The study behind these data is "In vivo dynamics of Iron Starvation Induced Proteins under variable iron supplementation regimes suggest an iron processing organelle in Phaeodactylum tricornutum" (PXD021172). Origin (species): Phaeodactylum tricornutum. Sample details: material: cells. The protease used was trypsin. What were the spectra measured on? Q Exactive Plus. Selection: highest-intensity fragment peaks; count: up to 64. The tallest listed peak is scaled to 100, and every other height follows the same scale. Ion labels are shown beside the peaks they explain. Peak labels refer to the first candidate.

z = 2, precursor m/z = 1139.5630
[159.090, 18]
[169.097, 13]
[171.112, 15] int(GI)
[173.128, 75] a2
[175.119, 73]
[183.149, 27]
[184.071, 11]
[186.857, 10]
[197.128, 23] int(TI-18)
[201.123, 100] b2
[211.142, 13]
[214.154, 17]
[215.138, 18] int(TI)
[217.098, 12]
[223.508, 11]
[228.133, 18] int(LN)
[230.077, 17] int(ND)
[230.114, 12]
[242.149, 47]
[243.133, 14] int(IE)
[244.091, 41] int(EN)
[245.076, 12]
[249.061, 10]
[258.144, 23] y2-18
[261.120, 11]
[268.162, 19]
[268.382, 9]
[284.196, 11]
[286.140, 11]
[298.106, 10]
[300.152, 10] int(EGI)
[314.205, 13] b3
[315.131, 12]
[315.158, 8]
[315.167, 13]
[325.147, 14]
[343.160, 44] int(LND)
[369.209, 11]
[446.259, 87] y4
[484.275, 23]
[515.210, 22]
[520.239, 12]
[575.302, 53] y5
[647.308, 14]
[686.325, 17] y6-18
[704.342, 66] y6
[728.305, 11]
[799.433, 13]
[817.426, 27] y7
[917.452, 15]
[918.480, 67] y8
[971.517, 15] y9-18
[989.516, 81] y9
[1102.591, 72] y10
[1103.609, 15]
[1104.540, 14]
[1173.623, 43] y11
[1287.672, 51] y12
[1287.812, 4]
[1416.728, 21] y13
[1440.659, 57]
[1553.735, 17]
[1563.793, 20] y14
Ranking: {"SLLNDGDFENALATIEEGIEK": "99%"}
PTMs: none
Formula: C98H156N24O38
Precursor mass error: +4.5 ppm
Intensity explained: 62%
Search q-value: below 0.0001
Protein's organism: Phaeodactylum tricornutum
Neutral mass: 2277.111 Da
Residues whose order the peaks leave open: S1-L2, N4-D7, G18-K21